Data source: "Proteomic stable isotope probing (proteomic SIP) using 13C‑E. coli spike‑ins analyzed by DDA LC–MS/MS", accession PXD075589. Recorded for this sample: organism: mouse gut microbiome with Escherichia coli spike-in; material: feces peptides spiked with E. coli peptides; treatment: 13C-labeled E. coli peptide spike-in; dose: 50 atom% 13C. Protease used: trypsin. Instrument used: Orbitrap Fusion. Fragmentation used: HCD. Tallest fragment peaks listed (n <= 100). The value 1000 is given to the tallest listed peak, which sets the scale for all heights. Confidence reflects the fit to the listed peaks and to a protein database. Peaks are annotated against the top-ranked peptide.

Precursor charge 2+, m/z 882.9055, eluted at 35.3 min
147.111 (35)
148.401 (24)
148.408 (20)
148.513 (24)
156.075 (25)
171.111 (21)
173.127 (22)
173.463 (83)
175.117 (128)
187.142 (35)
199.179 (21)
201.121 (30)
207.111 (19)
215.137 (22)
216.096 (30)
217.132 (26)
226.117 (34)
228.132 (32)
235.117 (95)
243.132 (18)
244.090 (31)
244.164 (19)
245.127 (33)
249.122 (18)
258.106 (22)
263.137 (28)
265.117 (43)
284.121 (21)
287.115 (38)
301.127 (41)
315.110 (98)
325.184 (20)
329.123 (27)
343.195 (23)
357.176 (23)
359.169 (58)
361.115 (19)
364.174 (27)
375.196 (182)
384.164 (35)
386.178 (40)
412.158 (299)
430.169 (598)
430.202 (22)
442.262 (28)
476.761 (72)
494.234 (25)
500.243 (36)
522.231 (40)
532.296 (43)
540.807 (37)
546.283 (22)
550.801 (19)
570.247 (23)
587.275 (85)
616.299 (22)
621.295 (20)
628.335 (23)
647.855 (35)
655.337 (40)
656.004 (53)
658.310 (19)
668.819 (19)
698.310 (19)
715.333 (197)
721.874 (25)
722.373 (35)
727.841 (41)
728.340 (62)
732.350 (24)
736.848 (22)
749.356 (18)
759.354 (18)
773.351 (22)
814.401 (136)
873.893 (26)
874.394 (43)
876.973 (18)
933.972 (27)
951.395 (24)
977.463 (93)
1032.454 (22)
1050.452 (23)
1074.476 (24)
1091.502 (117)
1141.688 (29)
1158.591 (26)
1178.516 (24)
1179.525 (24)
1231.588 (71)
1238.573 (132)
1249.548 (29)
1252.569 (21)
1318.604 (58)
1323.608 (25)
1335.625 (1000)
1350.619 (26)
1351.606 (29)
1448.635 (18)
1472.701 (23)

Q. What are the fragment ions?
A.
175.117: y1
375.196: y3
587.275: y5
658.310: y6
715.333: y7
814.401: y8
977.463: y9
1091.502: y10
1238.573: y11
1335.625: y12
736.848: y13++
430.169: b3
951.395: b7
1050.452: b8
1178.516: b10
570.247: y5-NH3
698.310: y7-NH3
1074.476: y10-NH3
1318.604: y12-NH3
727.841: y13-H2O++
412.158: b3-H2O
1032.454: b8-H2O
265.117: a2
873.893: p-H2O++
217.132: internal PF-CO
226.117: internal GAP
228.132: internal VGA
235.117: internal HP
245.127: internal PF
263.137: internal YV
284.121: internal APD
301.127: internal YH
325.184: internal VGAP
359.169: internal PFN
522.231: internal PFNY
621.295: internal PFNYV
728.340: y13-H2O++ M+1
874.394: p-H2O++ M+1
1179.525: b10 M+1

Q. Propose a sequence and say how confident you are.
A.
1) EYHPFNYVGAPDAER 99%